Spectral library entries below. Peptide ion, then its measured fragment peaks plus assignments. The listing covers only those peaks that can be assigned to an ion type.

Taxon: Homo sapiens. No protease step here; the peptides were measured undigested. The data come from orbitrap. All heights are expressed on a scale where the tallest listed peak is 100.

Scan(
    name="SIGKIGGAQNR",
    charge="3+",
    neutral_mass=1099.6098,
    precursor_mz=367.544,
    ms2={84.045: (4, "imm Q-NH3"), 84.081: (11, "imm K-NH3"), 86.097: (34, "imm L/I"), 87.056: (7, "imm N"), 173.129: (100, "a2"), 175.119: (9, "y1"), 186.124: (40, "int. GK"), 201.124: (7, "b2"), 272.136: (4, "y2-NH3"), 289.162: (15, "y2"), 299.208: (12, "int. IGK"), 356.231: (2, "int. GKIG"), 400.195: (2, "y3-NH3"), 417.222: (4, "y3"), 442.243: (3, "y9-NH3^2"), 488.260: (2, "y4"), 545.280: (12, "y5"), 585.275: (4, "y6-NH3"), 602.302: (92, "y6"), 698.359: (3, "y7-NH3"), 715.385: (66, "y7"), 843.482: (6, "y8"), 900.503: (34, "y9")}
)
Confidence: 99%

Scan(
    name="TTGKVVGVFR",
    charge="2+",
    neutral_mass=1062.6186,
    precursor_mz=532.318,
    ms2={74.061: (5, "a1"), 84.081: (6, "imm K-NH3"), 120.081: (12, "imm F"), 129.103: (31, "int. VG-CO"), 157.098: (7, "int. VG"), 159.077: (3, "int. TG"), 175.106: (13, "a2"), 175.121: (4, "y1"), 185.092: (6, "b2-H2O"), 186.124: (36, "int. GK"), 203.103: (11, "b2"), 242.114: (4, "b3-H2O"), 285.193: (4, "int. GKV"), 287.171: (4, "int. TGK"), 305.160: (3, "y2-NH3"), 322.186: (4, "y2"), 370.215: (2, "b4-H2O"), 386.238: (3, "int. TGKV"), 388.222: (4, "b4"), 469.278: (6, "b5-H2O"), 478.278: (32, "y4"), 487.289: (11, "b5"), 577.347: (63, "y5"), 586.356: (3, "b6"), 676.413: (68, "y6"), 804.513: (17, "y7"), 861.532: (71, "y8"), 962.577: (18, "y9"), 1063.634: (100, "precursor")}
)
Confidence: 99%

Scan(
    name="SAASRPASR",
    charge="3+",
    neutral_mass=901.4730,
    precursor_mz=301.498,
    ms2={70.066: (9, "imm P"), 112.087: (8, "imm R-NH3"), 115.087: (13, "int. AA-CO"), 131.082: (100, "a2"), 143.082: (6, "int. AA"), 158.092: (3, "y1-NH3"), 159.076: (31, "b2"), 175.120: (10, "y1"), 285.164: (2, "y5-NH3^2"), 315.180: (4, "y3-H2O"), 328.681: (1, "y6-NH3^2"), 430.239: (14, "y4"), 570.309: (1, "b6"), 656.350: (4, "y6-NH3"), 673.374: (24, "y6"), 726.401: (7, "y7-H2O"), 744.418: (99, "y7"), 815.444: (20, "y8")}
)
Confidence: 95%